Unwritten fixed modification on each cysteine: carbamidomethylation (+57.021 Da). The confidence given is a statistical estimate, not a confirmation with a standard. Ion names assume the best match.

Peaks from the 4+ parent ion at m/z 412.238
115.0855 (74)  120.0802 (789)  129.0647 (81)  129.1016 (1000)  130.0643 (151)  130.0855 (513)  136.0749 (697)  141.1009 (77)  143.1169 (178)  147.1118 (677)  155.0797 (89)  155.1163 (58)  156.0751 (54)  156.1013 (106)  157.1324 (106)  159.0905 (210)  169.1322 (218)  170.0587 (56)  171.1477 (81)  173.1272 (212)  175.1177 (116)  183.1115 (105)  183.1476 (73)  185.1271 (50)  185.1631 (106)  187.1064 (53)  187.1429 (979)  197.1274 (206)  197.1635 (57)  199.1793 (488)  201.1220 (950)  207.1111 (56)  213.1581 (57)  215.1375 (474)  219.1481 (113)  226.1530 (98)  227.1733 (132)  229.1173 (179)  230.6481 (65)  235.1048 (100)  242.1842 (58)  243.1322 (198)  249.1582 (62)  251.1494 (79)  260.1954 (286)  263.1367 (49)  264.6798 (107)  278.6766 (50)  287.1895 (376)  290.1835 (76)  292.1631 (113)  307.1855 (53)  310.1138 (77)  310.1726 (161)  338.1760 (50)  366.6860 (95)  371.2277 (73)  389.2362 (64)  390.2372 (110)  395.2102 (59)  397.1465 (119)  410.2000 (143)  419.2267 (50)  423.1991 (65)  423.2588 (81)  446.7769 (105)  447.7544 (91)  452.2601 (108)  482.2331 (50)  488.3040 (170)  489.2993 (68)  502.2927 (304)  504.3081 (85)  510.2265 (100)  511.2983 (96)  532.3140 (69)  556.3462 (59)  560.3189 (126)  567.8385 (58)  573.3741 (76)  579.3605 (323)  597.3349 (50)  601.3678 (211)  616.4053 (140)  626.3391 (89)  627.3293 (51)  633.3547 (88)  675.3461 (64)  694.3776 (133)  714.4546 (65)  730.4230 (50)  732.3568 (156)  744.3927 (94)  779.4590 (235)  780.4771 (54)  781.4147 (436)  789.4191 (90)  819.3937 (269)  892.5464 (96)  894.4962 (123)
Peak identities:
m/z 129.1016: y1-H2O
m/z 130.0855: y1-NH3
m/z 136.0749: imm(Y)
m/z 147.1118: y1
m/z 226.1530: b2
m/z 292.1631: y2-H2O
m/z 310.1138: internal GDH
m/z 310.1726: y2
m/z 338.1760: y5²⁺
m/z 366.6860: y6²⁺
m/z 371.2277: internal ILSG
m/z 397.1465: internal SGDH
m/z 410.2000: y7²⁺
m/z 423.1991: internal GDHI
m/z 423.2588: y3
m/z 560.3189: y4
m/z 573.3741: a5
m/z 601.3678: b5
m/z 675.3461: y5
m/z 714.4546: b6
m/z 732.3568: y6
m/z 819.3937: y7
Putative IDs: {"PKYVLILSGDHIYK": "99%"}
PTMs: none; Elemental formula: C79H124N18O20; Intensity explained: 29%; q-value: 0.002; Neutral mass: 1644.923 Da; Residues whose order the peaks leave open: P1-K2, Y3-L5

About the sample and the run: Digestion: trypsin. Mass spectrometer Q Exactive Plus, fragmentation HCD.